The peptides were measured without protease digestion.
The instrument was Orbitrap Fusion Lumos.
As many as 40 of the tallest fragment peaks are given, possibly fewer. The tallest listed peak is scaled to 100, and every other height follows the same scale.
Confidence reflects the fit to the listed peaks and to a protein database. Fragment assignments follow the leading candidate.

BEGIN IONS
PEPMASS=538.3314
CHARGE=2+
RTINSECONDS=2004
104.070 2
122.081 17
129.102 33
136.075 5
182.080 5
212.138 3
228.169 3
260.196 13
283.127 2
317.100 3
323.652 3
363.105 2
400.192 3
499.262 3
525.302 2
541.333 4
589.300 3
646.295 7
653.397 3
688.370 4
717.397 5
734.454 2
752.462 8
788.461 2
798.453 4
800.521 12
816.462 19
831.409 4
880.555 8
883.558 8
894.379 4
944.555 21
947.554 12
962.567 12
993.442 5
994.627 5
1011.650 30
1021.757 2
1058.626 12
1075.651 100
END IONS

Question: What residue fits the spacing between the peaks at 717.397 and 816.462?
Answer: That is a gap of 99.065, so it matches valine (V) (residue mass 99.068).

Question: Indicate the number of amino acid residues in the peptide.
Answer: 9 residues.

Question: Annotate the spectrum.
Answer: {"y2 +KL": 260.20, "y7": 800.52, "y8 +M[+15.9949]": 947.55, "b5": 589.30, "b6 +K": 717.40, "b7 +V": 816.46, "b8 +K": 944.56, "y8-CH4SO": 883.56, "b2-CH4SO": 212.14, "b5-CH4SO": 525.30, "b6-CH4SO": 653.40, "b7-CH4SO": 752.46, "b7-H2O": 798.45, "b8-CH4SO": 880.56, "precursor": 1075.65}

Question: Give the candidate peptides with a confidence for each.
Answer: KM[+15.9949]AEIKVKL 0.99